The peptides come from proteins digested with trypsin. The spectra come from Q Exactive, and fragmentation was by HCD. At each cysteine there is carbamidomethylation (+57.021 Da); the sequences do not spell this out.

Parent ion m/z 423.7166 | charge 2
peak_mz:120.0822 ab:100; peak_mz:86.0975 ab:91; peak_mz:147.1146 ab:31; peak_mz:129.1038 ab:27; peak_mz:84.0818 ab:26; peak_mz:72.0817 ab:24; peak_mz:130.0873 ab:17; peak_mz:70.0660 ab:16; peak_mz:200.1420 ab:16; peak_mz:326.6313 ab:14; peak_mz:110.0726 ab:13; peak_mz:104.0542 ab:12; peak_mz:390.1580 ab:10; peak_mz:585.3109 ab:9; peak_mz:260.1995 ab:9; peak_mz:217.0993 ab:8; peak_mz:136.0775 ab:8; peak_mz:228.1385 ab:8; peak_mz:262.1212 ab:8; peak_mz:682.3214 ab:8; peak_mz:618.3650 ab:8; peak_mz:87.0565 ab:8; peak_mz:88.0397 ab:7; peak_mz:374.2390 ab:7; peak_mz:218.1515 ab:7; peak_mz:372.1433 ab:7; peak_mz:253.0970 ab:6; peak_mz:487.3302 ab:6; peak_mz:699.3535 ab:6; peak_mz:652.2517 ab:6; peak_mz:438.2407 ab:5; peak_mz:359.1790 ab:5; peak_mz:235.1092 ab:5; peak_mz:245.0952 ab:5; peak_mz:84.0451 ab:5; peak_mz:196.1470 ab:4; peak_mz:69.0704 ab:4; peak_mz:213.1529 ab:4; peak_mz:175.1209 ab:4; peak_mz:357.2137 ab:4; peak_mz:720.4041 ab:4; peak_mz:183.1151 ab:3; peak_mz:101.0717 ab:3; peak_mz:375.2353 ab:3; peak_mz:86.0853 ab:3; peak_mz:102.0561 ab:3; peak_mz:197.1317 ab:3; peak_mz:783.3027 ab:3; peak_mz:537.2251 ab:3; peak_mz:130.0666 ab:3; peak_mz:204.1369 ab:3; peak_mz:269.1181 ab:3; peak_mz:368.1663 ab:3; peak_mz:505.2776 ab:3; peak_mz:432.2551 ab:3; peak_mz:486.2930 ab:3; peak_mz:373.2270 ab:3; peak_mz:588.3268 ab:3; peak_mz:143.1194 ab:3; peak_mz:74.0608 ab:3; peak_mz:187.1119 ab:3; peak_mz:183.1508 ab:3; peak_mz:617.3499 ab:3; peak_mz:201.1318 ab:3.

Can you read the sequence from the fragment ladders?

A neutral mass of 845.419 Da follows from the precursor at m/z 423.7166 with charge 2+.

Series: y; read from: C-terminus; start: water plus a proton (19.018):
y1 147.1146: +128.0968 = K
y2 218.1515: +71.0369 = A
y4 438.2407: +220.0892 = a gap (could be G + Y, in either order)
y5 585.3109: +147.0702 = F
y6 699.3535: +114.0426 = N
Remainder from the last y ion to MH+: 147.07 = F

These singly charged ions give only part of the sequence: FNF[220.0892]AK.

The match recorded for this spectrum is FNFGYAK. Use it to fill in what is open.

220.0892: GY, 220.085 by calculation
Peptide mass: 845.407 Da (calculated).

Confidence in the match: 99%
Explained peaks: 84.0818 is Imm-K-NH3; 87.0565 is Imm-N; 120.0822 is Imm-F; 129.1038 is y1-H2O; 130.0873 is y1-NH3; 136.0775 is Imm-Y; 147.1146 is y1; 200.1420 is y2-H2O; 218.1515 is y2; 245.0952 is b2-NH3; 262.1212 is b2; 368.1663 is int. FGY; 438.2407 is y4; 585.3109 is y5; 682.3214 is y6-NH3; 699.3535 is y6